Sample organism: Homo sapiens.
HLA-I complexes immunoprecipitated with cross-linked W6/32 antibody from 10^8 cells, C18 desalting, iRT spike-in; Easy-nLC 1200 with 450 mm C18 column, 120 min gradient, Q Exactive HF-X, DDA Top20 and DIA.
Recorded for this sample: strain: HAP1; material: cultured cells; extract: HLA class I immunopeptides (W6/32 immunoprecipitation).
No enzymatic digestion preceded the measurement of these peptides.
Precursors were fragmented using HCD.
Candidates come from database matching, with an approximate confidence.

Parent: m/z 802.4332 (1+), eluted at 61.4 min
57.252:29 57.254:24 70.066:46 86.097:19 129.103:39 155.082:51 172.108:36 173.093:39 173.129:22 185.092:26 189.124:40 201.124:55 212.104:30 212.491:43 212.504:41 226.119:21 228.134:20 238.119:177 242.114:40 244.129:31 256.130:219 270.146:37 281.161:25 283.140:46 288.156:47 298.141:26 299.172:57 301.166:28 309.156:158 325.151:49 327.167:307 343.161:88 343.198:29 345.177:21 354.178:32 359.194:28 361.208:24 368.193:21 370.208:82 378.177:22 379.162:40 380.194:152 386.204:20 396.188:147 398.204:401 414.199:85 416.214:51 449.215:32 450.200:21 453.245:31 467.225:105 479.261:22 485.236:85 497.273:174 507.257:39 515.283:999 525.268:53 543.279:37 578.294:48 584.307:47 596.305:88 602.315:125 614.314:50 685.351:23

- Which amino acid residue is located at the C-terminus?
  V, valine.

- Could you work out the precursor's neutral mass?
  801.426 Da, obtained as 1 × (m/z − 1.00728).

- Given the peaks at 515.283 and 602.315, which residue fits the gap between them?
  That is a gap of 87.032, so it matches serine (S) (residue mass 87.032).

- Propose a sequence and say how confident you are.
  SLSPGTAAV
Confidence: confident

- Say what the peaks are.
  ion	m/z
y6+	515.283
int. PGTAA	398.204
int. PGTA	327.167
int. PGT	256.130
int. PGT-H2O	238.119
y6-H2O+	497.273
y7+	602.315
b7-H2O+	596.305
int. SPGT	343.161
b2+	201.124
b6-H2O+	525.268
b7+	614.314
b3+	288.156
y7-H2O+	584.307
imm(P)	70.066
int. SPG	242.114
y2+	189.124
b6+	543.279
int. TAA	244.129
y4-H2O+	343.198
y4+	361.208
b8+	685.351
a2+	173.129
int. TAA-H2O	226.119
imm(L/I)	86.097

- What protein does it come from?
  F-box only protein 42 (FBXO42, Q6P3S6), residues 443 to 451.